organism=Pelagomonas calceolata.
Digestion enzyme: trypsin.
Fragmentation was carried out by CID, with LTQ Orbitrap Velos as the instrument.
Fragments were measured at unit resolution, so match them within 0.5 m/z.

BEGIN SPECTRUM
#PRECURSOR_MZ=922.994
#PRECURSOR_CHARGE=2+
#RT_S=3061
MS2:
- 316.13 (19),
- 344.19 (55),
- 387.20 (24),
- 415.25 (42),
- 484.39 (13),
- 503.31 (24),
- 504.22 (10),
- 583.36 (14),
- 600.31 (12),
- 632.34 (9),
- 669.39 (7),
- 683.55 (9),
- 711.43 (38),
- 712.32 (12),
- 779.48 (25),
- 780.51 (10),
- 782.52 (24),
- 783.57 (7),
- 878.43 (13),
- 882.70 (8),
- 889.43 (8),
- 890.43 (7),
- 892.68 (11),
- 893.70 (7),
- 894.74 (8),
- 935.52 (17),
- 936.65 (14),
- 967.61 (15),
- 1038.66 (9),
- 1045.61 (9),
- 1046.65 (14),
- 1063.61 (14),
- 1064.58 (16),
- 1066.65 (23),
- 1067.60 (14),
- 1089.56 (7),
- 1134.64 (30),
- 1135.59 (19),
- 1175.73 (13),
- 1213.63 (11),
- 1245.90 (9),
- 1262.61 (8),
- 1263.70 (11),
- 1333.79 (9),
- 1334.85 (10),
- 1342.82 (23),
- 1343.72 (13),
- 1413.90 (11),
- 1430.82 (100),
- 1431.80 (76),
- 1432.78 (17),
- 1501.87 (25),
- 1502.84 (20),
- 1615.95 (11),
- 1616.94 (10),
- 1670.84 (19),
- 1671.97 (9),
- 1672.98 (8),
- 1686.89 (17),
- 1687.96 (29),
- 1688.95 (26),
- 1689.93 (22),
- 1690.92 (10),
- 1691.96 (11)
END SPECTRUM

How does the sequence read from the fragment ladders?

Taking the precursor at m/z 922.994 with its charge of 2+, we get a neutral mass of 1843.973 Da.

y-ion ladder, read starting at the C-terminus, from H2O plus a proton (19.018):
y? 503.31: +484.29 = residues left unassigned
y? 632.34: +129.03 = E
y? 779.48: +147.14 = F
y? 878.43: +98.95 = V
y? 935.52: +57.09 = G
y? 1063.61: +128.09 = Q
y? 1134.64: +71.03 = A
y? 1262.61: +127.97 = Q
y? 1333.79: +71.18 = A
y? 1430.82: +97.03 = P
y? 1501.87: +71.05 = A
Step from the final y ion to the whole peptide (MH+): 343.11 = N with the terminal +229.16

The b-ion series, read from the N-terminus, with a start of 1.007 (one proton):
b1 344.19: +343.18 = N with the terminal +229.16
b2 415.25: +71.06 = A
b4 583.36: +168.11 = possibly A + P
b5 711.43: +128.07 = Q
b6 782.52: +71.09 = A
b8 967.61: +185.09 = possibly A + N, or G + Q
b9 1066.65: +99.04 = V
b10 1213.63: +146.98 = F
b11 1342.82: +129.19 = E
b? 1670.84: +328.02 = residues left unassigned
Subtracting water and the last b ion from MH+: 156.13 = R

Partial sequence: [+229.1629]-NAPAQAQGVFE<328.02>R.

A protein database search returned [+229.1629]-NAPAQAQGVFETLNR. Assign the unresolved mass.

328.02 Da is TLN, whose residues add up to 328.175.
Its calculated mass is 1843.974 Da, and the precursor gives 1843.973.

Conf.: 0.99
Marked peaks: a1 (316.13) | b1 (344.19) | a2 (387.20) | b2 (415.25) | a3 (484.39) | y4 (503.31) | y4 13C (504.22) | b4 (583.36) | y5 (632.34) | a5 (683.55) | b5 (711.43) | b5 13C (712.32) | y6 (779.48) | y6 13C (780.51) | b6 (782.52) | b6 13C (783.57) | y7 (878.43) | y8 (935.52) | b8 (967.61) | a9 (1038.66) | y9-18 (1045.61) | y9 (1063.61) | b9 (1066.65) | b9 13C (1067.60) | y10 (1134.64) | y10 13C (1135.59) | b10 (1213.63) | y11 (1262.61) | y12 (1333.79) | b11 (1342.82) | b11 13C (1343.72) | y13 (1430.82) | y13 13C (1431.80) | y14 (1501.87) | y14 13C (1502.84) | b14 (1670.84) | b14 13C (1671.97)